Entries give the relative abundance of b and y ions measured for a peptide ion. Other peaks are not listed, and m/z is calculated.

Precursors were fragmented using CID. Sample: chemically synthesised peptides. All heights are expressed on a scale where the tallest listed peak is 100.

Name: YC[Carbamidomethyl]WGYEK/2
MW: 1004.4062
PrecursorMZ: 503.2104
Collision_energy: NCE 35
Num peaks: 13
147.113 1 y1
276.155 2 y2
324.101 35 b2
341.663 1 y5++
421.679 4 y6++
439.219 3 y3
496.240 14 y4
510.181 1 b3
567.202 1 b4
682.320 100 y5
730.265 2 b5
842.350 13 y6
859.308 3 b6

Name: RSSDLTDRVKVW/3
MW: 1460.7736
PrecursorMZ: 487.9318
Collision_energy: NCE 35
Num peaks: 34
166.090 1 b3++
205.097 21 y1
216.634 1 y3++
244.140 1 b2
266.168 1 y4++
280.145 1 b5++
304.166 9 y2
330.669 1 b6++
331.172 1 b3
344.219 15 y5++
401.732 1 y6++
432.261 2 y3
446.199 50 b4
452.256 4 y7++
466.233 10 b8++
515.767 4 b9++
531.329 1 y4
559.283 5 b5
566.311 2 y9++
579.815 100 b10++
609.828 1 y10++
629.349 77 b11++
653.344 1 y11++
660.331 1 b6
687.430 1 y5
775.358 11 b7
802.457 2 y6
903.505 1 y7
931.459 1 b8
1016.589 1 y8
1030.528 1 b9
1131.616 1 y9
1218.648 1 y10
1305.680 1 y11

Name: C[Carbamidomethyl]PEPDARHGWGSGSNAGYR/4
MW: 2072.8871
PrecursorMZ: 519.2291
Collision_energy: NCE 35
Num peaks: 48
175.119 2 y1
198.106 1 y3++
233.624 2 y4++
258.091 1 b2
290.646 2 y5++
334.162 2 y6++
338.182 5 y2
362.672 2 y7++
387.133 4 b3
395.204 37 y3
402.842 4 b10+++
406.188 2 y8++
434.699 2 y9++
450.860 7 b12+++
466.241 15 y4
469.867 8 b13+++
482.209 3 b8++
484.186 4 b4
492.568 58 y14+++
510.719 100 b9++
527.739 3 y10++
530.910 13 y15+++
536.892 28 b15+++
556.249 1 y11++
560.571 38 b16+++
563.261 4 y16+++
579.578 3 b17+++
580.284 9 y5
599.213 30 b5
603.759 5 b10++
606.275 2 y17+++
624.779 2 y12++
632.270 4 b11++
638.626 2 y18+++
667.316 5 y6
670.250 1 b6
675.786 6 b12++
724.337 2 y7
747.813 10 b14++
795.861 2 y15++
804.834 15 b15++
811.369 1 y8
826.351 1 b7
840.353 1 b16++
844.388 1 y16++
868.391 1 y9
908.909 1 y17++
1206.511 1 b10

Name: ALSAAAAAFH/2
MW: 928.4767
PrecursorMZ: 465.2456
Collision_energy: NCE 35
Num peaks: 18
156.077 26 y1
185.128 27 b2
272.160 12 b3
294.150 2 y6++
303.145 15 y2
343.198 18 b4
373.185 21 y8++
374.182 26 y3
414.235 34 b5
445.219 57 y4
485.272 22 b6
516.257 57 y5
556.309 25 b7
587.294 41 y6
627.346 11 b8
658.331 31 y7
745.363 100 y8
774.414 11 b9

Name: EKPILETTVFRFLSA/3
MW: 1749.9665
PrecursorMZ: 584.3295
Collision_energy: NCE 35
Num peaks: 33
177.087 5 y2
178.102 1 b3++
258.145 1 b2
290.171 1 y3
291.186 1 b5++
297.174 1 y5++
355.198 1 b3
370.708 1 y6++
406.232 1 b7++
420.242 2 y7++
437.239 2 y4
456.755 3 b8++
468.282 1 b4
470.766 2 y8++
506.290 9 b9++
521.290 2 y9++
579.824 1 b10++
593.341 2 y5
642.353 1 y11++
657.874 8 b11++
710.408 1 b6
731.409 8 b12++
740.409 21 y6
747.422 1 y13++
787.951 100 b13++
811.456 1 b7
811.469 1 y14++
831.467 10 b14++
839.477 3 y7
912.504 1 b8
940.525 1 y8
1011.572 1 b9
1041.573 1 y9

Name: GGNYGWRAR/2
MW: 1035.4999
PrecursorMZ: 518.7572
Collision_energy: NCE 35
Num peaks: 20
175.119 52 y1
229.093 49 b3
246.156 35 y2
294.672 4 y4++
323.183 16 y5++
392.156 21 b4
396.183 11 b7++
402.257 13 y3
404.714 53 y6++
449.178 11 b5
461.736 44 y7++
490.246 15 y8++
588.336 18 y4
635.257 6 b6
645.358 41 y5
791.358 100 b7
808.421 13 y6
862.395 76 b8
922.464 1 y7
979.486 1 y8

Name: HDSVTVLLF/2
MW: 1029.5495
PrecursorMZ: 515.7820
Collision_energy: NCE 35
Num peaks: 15
166.086 5 y1
253.093 1 b2
270.624 1 b5++
279.170 10 y2
320.158 1 b6++
376.701 18 b7++
392.254 2 y3
433.243 100 b8++
439.194 1 b4
491.323 1 y4
540.241 1 b5
639.310 7 b6
752.394 20 b7
778.471 1 y7
865.478 15 b8

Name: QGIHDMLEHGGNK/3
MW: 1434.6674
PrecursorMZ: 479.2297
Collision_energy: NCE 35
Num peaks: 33
147.113 6 y1
186.087 6 b2
188.103 1 y4++
256.632 45 y5++
261.156 2 y2
276.132 1 b5++
299.171 4 b3
318.177 5 y3
321.154 10 y6++
341.652 2 b6++
375.199 47 y4
377.696 9 y7++
398.195 7 b7++
436.230 8 b4
443.216 100 y8++
462.716 30 b8++
500.729 31 y9++
512.258 32 y5
531.245 4 b9++
551.257 10 b5
559.756 2 b10++
569.259 28 y10++
588.267 7 b11++
625.801 15 y11++
641.300 21 y6
654.312 12 y12++
682.298 2 b6
754.384 9 y7
795.382 2 b7
885.425 3 y8
924.424 1 b8
1000.452 1 y9
1061.483 1 b9

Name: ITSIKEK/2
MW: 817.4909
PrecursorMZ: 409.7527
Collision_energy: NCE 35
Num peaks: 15
147.113 4 y1
215.139 32 b2
259.171 1 y4++
272.179 1 b5++
276.155 3 y2
302.687 8 y5++
336.700 1 b6++
353.211 15 y6++
404.250 3 y3
415.255 1 b4
517.334 8 y4
543.350 2 b5
604.366 100 y5
672.393 8 b6
705.414 29 y6

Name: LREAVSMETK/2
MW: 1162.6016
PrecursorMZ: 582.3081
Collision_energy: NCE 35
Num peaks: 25
248.160 30 y2
270.192 2 b2
285.174 1 b5++
298.141 1 y5++
347.676 1 y6++
377.203 2 y3
383.194 1 y7++
394.210 1 b7++
399.235 2 b3
447.715 1 y8++
458.731 2 b8++
470.272 2 b4
508.244 4 y4
509.255 5 b9++
525.766 3 y9++
569.341 13 b5
595.276 8 y5
656.373 7 b6
694.344 3 y6
765.381 4 y7
787.413 16 b7
894.424 8 y8
916.456 100 b8
1017.503 22 b9
1050.525 1 y9

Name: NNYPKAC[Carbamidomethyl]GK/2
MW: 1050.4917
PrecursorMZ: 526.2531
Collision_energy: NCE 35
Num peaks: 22
204.134 3 y2
218.105 1 y4++
229.093 25 b2
282.152 1 y5++
309.156 1 b5++
330.679 2 y6++
364.165 9 y3
392.156 40 b3
412.210 13 y7++
424.690 2 b7++
435.202 11 y4
453.200 3 b8++
469.232 24 y8++
489.209 4 b4
563.297 4 y5
617.304 1 b5
660.350 100 y6
688.341 3 b6
823.413 25 y7
848.372 4 b7
905.393 3 b8
937.456 1 y8